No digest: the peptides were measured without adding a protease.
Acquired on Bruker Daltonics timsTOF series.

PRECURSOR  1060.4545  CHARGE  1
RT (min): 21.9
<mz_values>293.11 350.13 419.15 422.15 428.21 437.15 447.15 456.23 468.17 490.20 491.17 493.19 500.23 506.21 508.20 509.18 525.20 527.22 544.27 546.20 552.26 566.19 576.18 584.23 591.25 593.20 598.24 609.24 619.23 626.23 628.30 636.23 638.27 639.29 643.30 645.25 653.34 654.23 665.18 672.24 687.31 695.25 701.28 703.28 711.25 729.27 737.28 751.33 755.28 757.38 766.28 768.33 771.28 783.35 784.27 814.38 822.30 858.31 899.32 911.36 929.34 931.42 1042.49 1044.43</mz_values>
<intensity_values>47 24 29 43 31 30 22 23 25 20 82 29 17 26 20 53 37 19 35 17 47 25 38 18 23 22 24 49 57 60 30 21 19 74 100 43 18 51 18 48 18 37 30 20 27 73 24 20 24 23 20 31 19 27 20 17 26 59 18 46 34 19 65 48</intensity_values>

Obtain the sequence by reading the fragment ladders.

The precursor ion (m/z 1060.4545, charge 1+) has a neutral mass of 1059.447 Da.

y series (read from the C-terminus; start 19.018, water plus a proton):
y? 552.26: +533.24 = an unread stretch
y? 639.29: +87.03 = S
y? 768.33: +129.04 = E
Last y -> MH+ (whole peptide): 292.12 = a gap, perhaps E + Y

Here is the b series, read from the N-terminus and starting from a proton (1.007):
b2 293.11: +292.10 = a gap, perhaps E + Y
b3 422.15: +129.04 = E
b4 509.18: +87.03 = S
b5 672.24: +163.06 = Y
b6 729.27: +57.03 = G
b7 858.31: +129.04 = E
b8 929.34: +71.03 = A
From the last b ion to the whole peptide (MH+, less water): 113.10 = L/I

The steps fix [292.10]ESYGEAL, where a mass stands for residues that they leave open. Mass does not tell L from I, so L stands for either.

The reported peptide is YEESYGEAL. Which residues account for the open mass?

292.10 Da is YE, whose residues add up to 292.106.
The whole peptide comes to 1059.440 Da, against 1059.447 measured.

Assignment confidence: probable
Fragment assignments: 293.11 [b2]; 350.13 [int YGE]; 422.15 [b3]; 491.17 [b4-H2O]; 509.18 [b4]; 552.26 [y5]; 639.29 [y6]; 654.23 [b5-H2O]; 672.24 [b5]; 711.25 [b6-H2O]; 729.27 [b6]; 768.33 [y7]; 858.31 [b7]; 929.34 [b8]